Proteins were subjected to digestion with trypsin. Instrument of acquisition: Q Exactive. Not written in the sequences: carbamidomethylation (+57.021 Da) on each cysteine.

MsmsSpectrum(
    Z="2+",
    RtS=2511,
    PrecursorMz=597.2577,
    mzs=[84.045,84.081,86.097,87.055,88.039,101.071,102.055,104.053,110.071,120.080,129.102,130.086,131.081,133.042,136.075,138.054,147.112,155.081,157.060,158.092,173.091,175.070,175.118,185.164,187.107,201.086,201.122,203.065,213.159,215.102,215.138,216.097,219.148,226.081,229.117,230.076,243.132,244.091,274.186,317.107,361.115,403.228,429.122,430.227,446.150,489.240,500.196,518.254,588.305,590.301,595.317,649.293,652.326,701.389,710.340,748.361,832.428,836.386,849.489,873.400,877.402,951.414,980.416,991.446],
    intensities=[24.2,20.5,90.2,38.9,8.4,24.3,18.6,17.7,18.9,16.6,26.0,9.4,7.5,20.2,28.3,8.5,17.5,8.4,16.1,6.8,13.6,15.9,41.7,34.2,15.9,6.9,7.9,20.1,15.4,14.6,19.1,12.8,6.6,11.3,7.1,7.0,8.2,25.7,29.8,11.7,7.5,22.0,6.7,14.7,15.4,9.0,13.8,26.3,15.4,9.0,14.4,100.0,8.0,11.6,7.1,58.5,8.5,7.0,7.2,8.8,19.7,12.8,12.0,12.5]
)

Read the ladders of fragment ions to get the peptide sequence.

The precursor's neutral mass is 1192.501 Da, given m/z 597.2577 and charge 2+.

Reading the y ions from the C-terminus, with water plus a proton (19.018) as the start:
y1 175.118: +156.100 = R
y2 274.186: +99.068 = V
y3 403.228: +129.042 = E
y4 518.254: +115.026 = D
y5 649.293: +131.039 = M
y6 748.361: +99.068 = V
y7 877.402: +129.041 = E
y8 991.446: +114.044 = N
From: last y ion; to: whole peptide (MH+); difference: 202.06 = a gap consistent with A + M, or D + S

Starting from a proton (1.007), the b series reads from the N-terminus:
b2 203.065: +202.058 = a gap consistent with A + M, or D + S
b3 317.107: +114.042 = N
b4 446.150: +129.043 = E

The steps fix [202.058]NEVMDEVR, where a mass stands for residues that they leave open.

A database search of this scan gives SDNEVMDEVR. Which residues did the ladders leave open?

202.058 Da is SD, whose residues add up to 202.059.
The whole peptide comes to 1192.503 Da, against 1192.501 measured.

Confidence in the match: near certain
Fragment assignments: 84.045 = E-H2O immonium, 87.055 = N immonium, 88.039 = D immonium, 102.055 = E immonium, 104.053 = M immonium, 158.092 = y1-NH3, 175.070 = a2, 175.118 = y1, 203.065 = b2, 274.186 = y2, 317.107 = b3, 403.228 = y3, 429.122 = b4-NH3, 446.150 = b4, 518.254 = y4, 649.293 = y5, 748.361 = y6, 877.402 = y7, 991.446 = y8
Further peaks fit a co-eluting peptide: AECMLVQADR [z=2] - 201.086 = b2, 361.115 = b3, 489.240 = y4, 588.305 = y5, 701.389 = y6, 832.428 = y7